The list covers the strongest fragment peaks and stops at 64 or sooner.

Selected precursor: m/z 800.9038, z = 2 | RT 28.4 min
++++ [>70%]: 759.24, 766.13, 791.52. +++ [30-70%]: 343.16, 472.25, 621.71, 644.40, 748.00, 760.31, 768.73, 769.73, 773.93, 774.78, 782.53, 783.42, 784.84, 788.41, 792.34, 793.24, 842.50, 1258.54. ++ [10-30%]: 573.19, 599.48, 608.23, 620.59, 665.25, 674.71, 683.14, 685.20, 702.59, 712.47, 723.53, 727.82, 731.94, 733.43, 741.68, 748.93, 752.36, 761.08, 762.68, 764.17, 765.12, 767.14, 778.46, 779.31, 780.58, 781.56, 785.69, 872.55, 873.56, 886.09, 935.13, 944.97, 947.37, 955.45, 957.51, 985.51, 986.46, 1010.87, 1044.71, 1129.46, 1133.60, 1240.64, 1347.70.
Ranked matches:
#1 GPVTNM[+15.9949]LIDATEPAR: 99%
Mass error: +0.2 ppm | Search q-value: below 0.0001 | Measured neutral mass: 1599.793 Da
Fragment matches: y_3 = 343.16, y_4 = 472.25, y_5 = 573.19, y_6 = 644.40, b_7-NH3 = 712.47, y_7 = 759.24, y_7 iso1 = 760.31, precursor-H2O++ = 791.52, b_8 = 842.50, y_8 = 872.55, b_9 = 957.51, y_9 = 985.51, b_11 = 1129.46, b_12-H2O = 1240.64, b_12 = 1258.54, y_12 = 1347.70

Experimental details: The sample was obtained from Eubacterium limosum. Sample conditions: strain: ATCC 8486; genome: CP019962.1; material: cells; treatment: gamma-butyrobetaine as growth substrate; dose: 50 mM; medium: defined anaerobic low salt medium. Digestion protease: trypsin. The experiment used Orbitrap Fusion as its mass spectrometer. Fragments were measured at unit resolution, so match them within 0.5 m/z.